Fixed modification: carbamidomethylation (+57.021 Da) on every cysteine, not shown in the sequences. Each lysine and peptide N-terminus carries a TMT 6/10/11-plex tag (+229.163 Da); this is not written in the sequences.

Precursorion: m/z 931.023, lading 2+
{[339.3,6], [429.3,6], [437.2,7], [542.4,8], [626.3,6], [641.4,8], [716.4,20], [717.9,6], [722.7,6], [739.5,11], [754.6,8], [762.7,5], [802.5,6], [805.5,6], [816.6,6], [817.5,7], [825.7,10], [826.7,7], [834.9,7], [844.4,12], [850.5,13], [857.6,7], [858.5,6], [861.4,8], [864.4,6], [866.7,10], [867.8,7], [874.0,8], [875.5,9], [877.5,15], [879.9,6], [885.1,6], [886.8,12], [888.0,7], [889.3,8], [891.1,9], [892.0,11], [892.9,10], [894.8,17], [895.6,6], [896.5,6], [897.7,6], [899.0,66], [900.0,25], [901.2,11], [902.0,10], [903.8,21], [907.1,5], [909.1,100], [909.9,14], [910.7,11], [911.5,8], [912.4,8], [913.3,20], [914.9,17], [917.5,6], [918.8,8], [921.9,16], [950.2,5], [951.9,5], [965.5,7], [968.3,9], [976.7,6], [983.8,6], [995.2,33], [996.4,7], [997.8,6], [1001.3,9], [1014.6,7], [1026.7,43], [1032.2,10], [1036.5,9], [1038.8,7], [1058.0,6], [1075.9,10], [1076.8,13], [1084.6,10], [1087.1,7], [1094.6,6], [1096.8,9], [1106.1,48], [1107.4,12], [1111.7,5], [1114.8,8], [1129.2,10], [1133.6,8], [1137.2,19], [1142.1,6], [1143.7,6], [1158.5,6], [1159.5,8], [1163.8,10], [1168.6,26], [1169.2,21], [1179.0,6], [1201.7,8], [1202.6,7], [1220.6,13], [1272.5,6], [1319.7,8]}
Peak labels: b2 429.3; b3 542.4; b4 641.4; b5 754.6; y7 805.5; b6 825.7; b6 isotope 826.7; precursor-H2O++ 921.9; y8 965.5; y9 1036.5; y10 1107.4; b9-NH3 1168.6; y11 1220.6; y12 1319.7
Candidates:
1. AQLVLAACESLLTSR: good
PTMs: only the fixed ones | Monoisotopic mass: 1860.0342 Da | Cleavages seen: 7 of 14 | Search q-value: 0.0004 | Protein match: Inverted formin-2 (INF2, Q27J81) | Residues: 738-752 | Neutral mass: 1860.031 Da

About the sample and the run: The sample was sourced from Homo sapiens. Sample details: fraction: 5. Proteolysis: trypsin. Instrument: Orbitrap Fusion Lumos, CID. Fragment tolerance: 0.5 m/z.